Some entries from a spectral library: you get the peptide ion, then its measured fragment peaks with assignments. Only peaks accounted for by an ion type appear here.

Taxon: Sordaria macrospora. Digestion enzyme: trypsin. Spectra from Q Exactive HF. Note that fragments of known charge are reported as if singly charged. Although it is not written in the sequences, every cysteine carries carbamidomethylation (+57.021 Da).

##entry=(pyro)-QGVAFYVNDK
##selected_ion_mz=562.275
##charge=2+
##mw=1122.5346
84.045;0.08 a1, 84.081;0.09 imm(K-NH3), 101.071;0.03 imm(Q), 120.081;0.70 imm(F), 129.102;0.21 y1-H2O, 130.087;0.07 y1-NH3, 136.076;0.28 imm(Y), 143.118;0.06 internal VA-CO,
147.113;0.19 y1, 171.113;0.03 internal VA, 191.118;0.16 internal AF-CO, 219.113;0.09 internal AF, 240.135;0.38 a3, 262.139;0.29 y2, 268.129;0.68 b3, 283.143;0.08 internal FY-CO,
311.138;0.07 internal FY, 311.172;0.41 a4, 329.144;0.05 internal VND, 339.166;0.64 b4, 358.173;0.02 y3-H2O, 359.156;0.15 y3-NH3, 376.182;0.61 y3, 382.176;0.03 internal AFY,
410.205;0.02 internal FYV, 458.236;0.11 a5, 475.251;0.40 y4, 486.235;0.10 b5, 492.210;0.05 internal YVND, 621.289;0.03 y5-NH3, 638.316;1.00 y5, 785.383;0.43 y6,
856.425;0.12 y7
//
Estimated confidence: 0.99

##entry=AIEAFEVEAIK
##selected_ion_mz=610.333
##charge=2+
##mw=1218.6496
86.097;1.00 imm(L/I), 102.056;0.09 imm(E), 120.081;0.47 imm(F), 129.102;0.19 y1-H2O, 130.087;0.12 y1-NH3, 147.113;0.21 y1, 157.134;0.96 a2, 185.129;0.44 b2,
260.198;0.09 y2, 300.157;0.08 internal VEA, 314.171;0.14 b3, 331.234;0.10 y3, 429.199;0.07 internal EVEA, 460.278;0.13 y4, 559.348;0.12 y5, 688.389;0.11 y6,
835.460;0.19 y7, 906.498;0.20 y8, 1035.541;0.35 y9
//
Estimated confidence: 0.99

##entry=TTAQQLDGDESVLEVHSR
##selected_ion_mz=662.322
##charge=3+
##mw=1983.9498
175.121;0.38 y1, 185.093;0.36 b2-H2O, 203.103;0.22 b2, 256.127;0.25 b3-H2O, 262.151;0.36 y2, 399.210;0.43 y3, 498.279;0.44 y4, 627.323;0.58 y5,
671.815;0.17 y12++, 728.355;0.20 y13++, 740.404;1.00 y6, 783.383;0.18 y14-H2O++, 783.875;0.22 y14-NH3++, 839.467;0.28 y7, 847.414;0.11 y15-H2O++, 847.904;0.14 y15-NH3++,
926.513;0.44 y8, 1055.544;0.15 y9, 1227.594;0.21 y11, 1342.623;0.29 y12, 1782.848;0.12 y16
//
Estimated confidence: 0.99